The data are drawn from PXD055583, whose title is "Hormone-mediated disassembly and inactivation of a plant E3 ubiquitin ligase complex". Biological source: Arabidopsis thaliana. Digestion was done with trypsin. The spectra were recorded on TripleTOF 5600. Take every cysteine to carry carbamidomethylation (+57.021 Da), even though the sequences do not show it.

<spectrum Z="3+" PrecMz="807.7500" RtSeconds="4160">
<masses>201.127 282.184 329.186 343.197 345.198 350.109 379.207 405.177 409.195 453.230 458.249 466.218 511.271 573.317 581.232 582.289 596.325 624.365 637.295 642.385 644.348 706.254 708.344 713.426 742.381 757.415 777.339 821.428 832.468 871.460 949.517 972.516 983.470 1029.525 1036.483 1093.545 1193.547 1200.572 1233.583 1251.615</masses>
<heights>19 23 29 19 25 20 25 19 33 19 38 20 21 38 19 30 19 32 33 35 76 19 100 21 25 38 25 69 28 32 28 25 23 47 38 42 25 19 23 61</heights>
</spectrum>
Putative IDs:
  VTVTQLAASGNQGTGSQIADISM(ox)R (0.90)
Modifications: oxidation on M23 | Molecular formula: C98H169N31O38S | Explained intensity: 42% | Bond coverage: 8 of 23 | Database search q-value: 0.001 | Protein: UBP1-associated protein 2C (UBA2C, Q9LKA4) | Taxon: Arabidopsis thaliana | Precursor neutral mass: 2420.228 Da | Residues whose order the peaks leave open: V1-T2, V3-L6, A8-Q12, G13-T14, G15-Q17, A19-I21, S22-R24
Peak assignments: 201.127 (b2+), 282.184 (b3-H2O+), 329.186 (internal VTQ), 409.195 (y3+), 642.385 (b6+), 644.348 (y6-CH4SO+), 708.344 (y6+), 713.426 (b7+), 821.428 (y7+), 972.516 (y9-CH4SO+), 1093.545 (y10+), 1251.615 (y12+)